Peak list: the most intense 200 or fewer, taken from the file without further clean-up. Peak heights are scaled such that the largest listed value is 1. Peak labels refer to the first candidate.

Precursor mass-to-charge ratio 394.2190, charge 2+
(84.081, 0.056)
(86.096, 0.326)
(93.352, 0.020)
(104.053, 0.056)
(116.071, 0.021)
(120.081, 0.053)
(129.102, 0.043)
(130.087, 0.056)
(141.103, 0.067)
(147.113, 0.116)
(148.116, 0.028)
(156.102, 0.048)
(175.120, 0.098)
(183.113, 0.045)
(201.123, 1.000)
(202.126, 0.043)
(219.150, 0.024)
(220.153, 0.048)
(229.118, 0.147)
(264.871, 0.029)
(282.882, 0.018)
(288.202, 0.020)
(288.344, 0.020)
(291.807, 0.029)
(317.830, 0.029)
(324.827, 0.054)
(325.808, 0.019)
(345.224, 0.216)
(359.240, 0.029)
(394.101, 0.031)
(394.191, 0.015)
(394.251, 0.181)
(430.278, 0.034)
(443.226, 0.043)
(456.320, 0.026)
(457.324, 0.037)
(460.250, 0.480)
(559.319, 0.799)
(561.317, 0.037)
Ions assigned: 86.096 is immonium L/I, 175.120 is y1, 201.123 is a2, 202.126 is a2 isotope, 229.118 is b2, 288.202 is y2, 359.240 is y3, 430.278 is y4, 559.319 is y5
Assignment: DLEAALR 95%
Elemental formula: C33H58N10O12 | Intensity explained: 56% | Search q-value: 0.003 | Protein match: Prolyl 3-hydroxylase 2 (P3H2, Q8IVL5) | Location: 66-72 | Precursor neutral mass: 786.423 Da | Residues the ladder does not order: D1-L2

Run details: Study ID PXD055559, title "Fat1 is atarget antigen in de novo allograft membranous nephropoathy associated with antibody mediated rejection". Sample from Homo sapiens. Experimental condition: material: kidney allograft glomeruli (laser-microdissected, FFPE). The proteins were cleaved with trypsin. Instrument for these spectra: Q Exactive.